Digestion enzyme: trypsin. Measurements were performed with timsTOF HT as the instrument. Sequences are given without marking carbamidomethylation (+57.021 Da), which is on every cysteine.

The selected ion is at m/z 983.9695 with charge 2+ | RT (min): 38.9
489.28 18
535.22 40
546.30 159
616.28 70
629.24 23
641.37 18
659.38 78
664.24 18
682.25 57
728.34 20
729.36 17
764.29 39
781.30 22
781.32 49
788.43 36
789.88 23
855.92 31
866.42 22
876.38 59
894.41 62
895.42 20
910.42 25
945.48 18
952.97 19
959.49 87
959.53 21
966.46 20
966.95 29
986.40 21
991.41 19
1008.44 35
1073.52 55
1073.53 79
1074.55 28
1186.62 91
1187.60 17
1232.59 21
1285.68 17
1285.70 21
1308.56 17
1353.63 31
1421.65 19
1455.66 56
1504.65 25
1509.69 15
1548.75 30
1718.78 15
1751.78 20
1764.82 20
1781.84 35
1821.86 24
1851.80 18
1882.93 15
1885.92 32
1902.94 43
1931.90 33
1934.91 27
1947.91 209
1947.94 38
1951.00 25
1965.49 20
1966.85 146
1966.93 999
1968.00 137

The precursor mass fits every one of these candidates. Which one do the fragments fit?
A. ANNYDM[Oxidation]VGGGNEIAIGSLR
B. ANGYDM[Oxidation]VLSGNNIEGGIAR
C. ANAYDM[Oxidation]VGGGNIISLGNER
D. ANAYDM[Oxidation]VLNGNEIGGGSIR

D; ANAYDM[Oxidation]VLNGNEIGGGSIR. Matched b and y ions: 1 for A, 1 for B, 8 for C and 17 for D.

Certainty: very high
Peak annotations:
y5+	489.28
y6+	546.30
y7+	659.38
y8+	788.43
y10+	959.49
y11+	1073.53
y12+	1186.62
y13+	1285.68
y16++	855.92
y17+	1781.84
b5+	535.22
b6+	682.25
b7+	781.32
b8+	894.41
b9+	1008.44
b12+	1308.56
b13+	1421.65
y7-H2O+	641.37
y17-NH3+	1764.82
b6-H2O+	664.24
b7-NH3+	764.29
b8-H2O+	876.38
b9-NH3+	991.41
p+	1966.93